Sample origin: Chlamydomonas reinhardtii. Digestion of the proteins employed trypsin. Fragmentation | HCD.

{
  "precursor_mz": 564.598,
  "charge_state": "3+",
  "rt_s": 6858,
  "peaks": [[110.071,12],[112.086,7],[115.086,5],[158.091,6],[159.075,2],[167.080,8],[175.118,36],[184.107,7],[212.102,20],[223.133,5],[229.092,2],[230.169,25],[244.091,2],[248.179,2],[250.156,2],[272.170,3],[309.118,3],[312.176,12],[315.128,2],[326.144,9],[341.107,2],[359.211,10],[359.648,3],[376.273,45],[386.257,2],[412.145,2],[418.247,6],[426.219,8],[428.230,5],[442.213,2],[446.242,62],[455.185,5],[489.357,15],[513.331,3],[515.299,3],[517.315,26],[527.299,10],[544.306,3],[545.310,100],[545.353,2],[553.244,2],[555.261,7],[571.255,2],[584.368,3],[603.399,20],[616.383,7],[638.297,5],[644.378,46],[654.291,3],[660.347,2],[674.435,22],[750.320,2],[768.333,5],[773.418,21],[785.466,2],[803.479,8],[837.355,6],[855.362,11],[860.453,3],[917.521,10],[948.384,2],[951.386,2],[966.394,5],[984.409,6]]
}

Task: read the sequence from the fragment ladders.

Since the precursor at m/z 564.598 has charge 3+, its neutral mass is 1690.772 Da.

y series (read from the C-terminus; start 19.018, water plus a proton):
y1 175.118: +156.100 = R
y2 312.176: +137.058 = H
y3 426.219: +114.043 = N
y4 555.261: +129.042 = E
Between the last y ion and the whole peptide (MH+): 1136.52 = a stretch of undetermined residues

b ladder from the N-terminus, baseline proton = 1.007:
b1 359.211: +358.204 = E with the terminal +229.16
b2 446.242: +87.031 = S
b3 545.310: +99.068 = V
b4 644.378: +99.068 = V
b5 773.418: +129.040 = E
b6 860.453: +87.035 = S

From b 860.453, y 555.261 and the neutral mass: 277.07 = a stretch of undetermined residues

These steps get as far as (+229.16)-ESVVES<gap 277.07>ENHR, leaving the gaps open.

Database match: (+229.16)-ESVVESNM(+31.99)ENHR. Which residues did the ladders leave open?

NM(+31.99) weighs 277.073, for the gap of 277.07.
Total: 1690.778 Da calculated, 1690.772 Da from the precursor.

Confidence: probable
Marked peaks: y1 = 175.118; y2 = 312.176; y3 = 426.219; y4 = 555.261; y5 2+ = 359.648; b1 = 359.211; b2 = 446.242; b3 = 545.310; b4 = 644.378; b5 = 773.418; b6 = 860.453; y1-NH3 = 158.091; b2-H2O = 428.230; b3-H2O = 527.299; a2 = 418.247; a3 = 517.315; a4 = 616.383; int EN = 244.091; imm H = 110.071; imm R-NH3 = 112.086; tag ion = 230.169